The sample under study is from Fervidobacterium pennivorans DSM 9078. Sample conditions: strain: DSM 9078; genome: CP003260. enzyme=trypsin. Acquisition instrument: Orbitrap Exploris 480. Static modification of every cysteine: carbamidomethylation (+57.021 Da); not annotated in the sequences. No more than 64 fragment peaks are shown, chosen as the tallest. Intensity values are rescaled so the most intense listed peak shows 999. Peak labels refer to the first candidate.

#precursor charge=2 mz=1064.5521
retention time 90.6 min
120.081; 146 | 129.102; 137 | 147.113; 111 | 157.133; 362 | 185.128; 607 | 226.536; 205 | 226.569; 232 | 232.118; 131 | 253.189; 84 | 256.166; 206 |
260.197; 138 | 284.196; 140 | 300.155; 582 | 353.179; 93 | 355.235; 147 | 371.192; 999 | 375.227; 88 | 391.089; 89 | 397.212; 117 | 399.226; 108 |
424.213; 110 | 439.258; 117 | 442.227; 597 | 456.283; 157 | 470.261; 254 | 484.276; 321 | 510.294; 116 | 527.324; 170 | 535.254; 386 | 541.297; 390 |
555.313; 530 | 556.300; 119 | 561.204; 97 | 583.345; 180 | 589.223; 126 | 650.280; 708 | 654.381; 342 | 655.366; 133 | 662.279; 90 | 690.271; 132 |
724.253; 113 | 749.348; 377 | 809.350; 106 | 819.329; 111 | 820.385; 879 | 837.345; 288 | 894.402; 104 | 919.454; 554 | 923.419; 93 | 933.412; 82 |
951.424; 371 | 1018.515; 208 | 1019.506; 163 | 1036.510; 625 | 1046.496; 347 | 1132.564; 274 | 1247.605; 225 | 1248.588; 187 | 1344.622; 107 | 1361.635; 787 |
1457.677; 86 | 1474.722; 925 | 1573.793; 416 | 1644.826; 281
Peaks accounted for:
ion	m/z
y1 +K	147.113
y2 +L	260.197
y3 +D	375.227
y4 +C	535.254
y5 +D	650.280
y6 +V	749.348
y7 +A	820.385
y8 +V	919.454
y9 +V	1018.515
y10 +N	1132.564
y12 +ND	1361.635
y13 +I	1474.722
y14 +V	1573.793
y15 +A	1644.826
b2 +AI	185.128
b3 +A	256.166
b4 +D	371.192
b5 +L	484.276
b6 +A	555.313
b7 +V	654.381
y1-H2O	129.102
b4-H2O	353.179
a2	157.133
a5	456.283
internal LAV	284.196
internal IAD	300.155
internal DCD	391.089
internal DLAV	399.226
internal VIND	442.227
Proposed peptide: AIADLAVINDNVVAVDCDLK
How sure: near certain
Modified residues: only the fixed ones
Precursor mass error: +0.7 ppm
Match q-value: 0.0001
Protein: Transketolase (Ferpe_1960, H9UER5)
Position in protein: 320-339
Order not fixed by the main ion series: A1-I2, N9-D10